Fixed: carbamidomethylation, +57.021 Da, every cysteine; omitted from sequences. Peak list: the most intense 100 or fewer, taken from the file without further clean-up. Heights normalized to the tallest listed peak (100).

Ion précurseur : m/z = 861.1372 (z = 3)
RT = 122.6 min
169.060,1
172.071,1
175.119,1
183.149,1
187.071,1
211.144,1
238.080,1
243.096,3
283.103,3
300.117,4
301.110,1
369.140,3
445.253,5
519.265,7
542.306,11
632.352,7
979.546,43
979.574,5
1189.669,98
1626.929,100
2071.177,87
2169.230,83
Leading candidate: [+42.0106]-AEGNPPPLHPVLQPLSFLLGTWR, probability 0.90
Modifications: acetylation on the N-terminus
Elemental formula: C122H185N31O31
Theoretical neutral mass: 2580.3853 Da
Error: +1.7 ppm
Intensity explained: 71%
Cleavages seen: 8 of 22
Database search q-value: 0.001
Protein match: THAP4-like heme-binding domain-containing protein (LOC112283616, A9T772)
Precursor neutral mass: 2580.390 Da
Residues the ladder does not order: A1-E2, N4-P5, P6-H9, P10-Q13, P14-L18, G20-W22
Annotated peaks: 1626.93 [y14], 1189.67 [y10], 2071.18 [y18], 542.31 [internal PPPLH], 632.35 [y5], 519.27 [y4], 445.25 [internal PPLH], 300.12 [b3], 283.10 [internal EGN-H2O], 243.10 [b2], 301.11 [internal EGN], 183.15 [internal PL-CO], 169.06 [internal EG-H2O], 175.12 [y1], 211.14 [internal PL], 187.07 [internal EG], 172.07 [internal GN]

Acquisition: organism=Physcomitrium patens. Digestion enzyme: trypsin. The measurements were made on LTQ Orbitrap Velos.